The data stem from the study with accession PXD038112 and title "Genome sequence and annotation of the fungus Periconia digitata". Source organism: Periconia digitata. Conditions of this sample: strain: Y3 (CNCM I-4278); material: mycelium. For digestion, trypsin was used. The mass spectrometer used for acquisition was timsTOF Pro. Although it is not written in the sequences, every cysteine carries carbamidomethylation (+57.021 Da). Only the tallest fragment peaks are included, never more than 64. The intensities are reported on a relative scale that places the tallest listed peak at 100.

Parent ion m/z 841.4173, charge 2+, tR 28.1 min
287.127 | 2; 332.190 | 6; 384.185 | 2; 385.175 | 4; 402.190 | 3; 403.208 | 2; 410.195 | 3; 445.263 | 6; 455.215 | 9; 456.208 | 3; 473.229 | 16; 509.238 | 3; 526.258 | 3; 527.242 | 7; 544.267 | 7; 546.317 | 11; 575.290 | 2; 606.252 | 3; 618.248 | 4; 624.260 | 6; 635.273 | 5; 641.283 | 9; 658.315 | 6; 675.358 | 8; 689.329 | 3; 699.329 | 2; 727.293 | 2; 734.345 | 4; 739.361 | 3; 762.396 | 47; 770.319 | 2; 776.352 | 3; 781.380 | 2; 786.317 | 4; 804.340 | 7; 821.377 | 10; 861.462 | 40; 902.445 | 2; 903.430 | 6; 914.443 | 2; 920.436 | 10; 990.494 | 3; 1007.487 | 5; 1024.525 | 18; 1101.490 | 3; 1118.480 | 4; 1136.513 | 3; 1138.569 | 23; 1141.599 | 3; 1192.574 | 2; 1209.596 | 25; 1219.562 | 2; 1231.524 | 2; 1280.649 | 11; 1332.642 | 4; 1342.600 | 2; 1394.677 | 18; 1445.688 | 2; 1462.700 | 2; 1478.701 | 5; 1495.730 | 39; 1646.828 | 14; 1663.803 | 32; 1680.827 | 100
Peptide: SVTNAANYVSETIQGK
How sure: near certain
Modifications: none
Theoretical neutral mass: 1680.8319 Da
Precursor error: -7.0 ppm
Intensity explained: 63%
Bond coverage: 12 of 15
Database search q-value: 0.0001
Protein match: Uncharacterized protein (PDIGIT_LOCUS6046, A0A9W4UDH4)
Protein positions: 20-35
Species: Periconia digitata
Precursor neutral mass: 1680.820 Da
Cleavage: one end was not made by the enzyme
Residues the ladder does not order: S1-V2, T12-I13, G15-K16
Explained peaks:
762.396	y7
861.462	y8
1495.730	y14
1209.596	y11
1138.569	y10
1394.677	y13
1024.525	y9
473.229	b5
1280.649	y12
546.317	y5
821.377	b8
920.436	b9
455.215	b5-H2O
641.283	b7-NH3
675.358	y6
527.242	b6-NH3
804.340	b8-NH3
544.267	b6
658.315	b7
903.430	b9-NH3
332.190	y3
1478.701	b14
1007.487	b10
385.175	b4-NH3
1332.642	b13-H2O
402.190	b4
526.258	b6-H2O
689.329	y13-NH3²⁺
739.361	y14-H2O²⁺
456.208	b5-NH3
1136.513	b11
384.185	b4-H2O
1219.562	b12-H2O
902.445	b9-H2O
1192.574	y11-NH3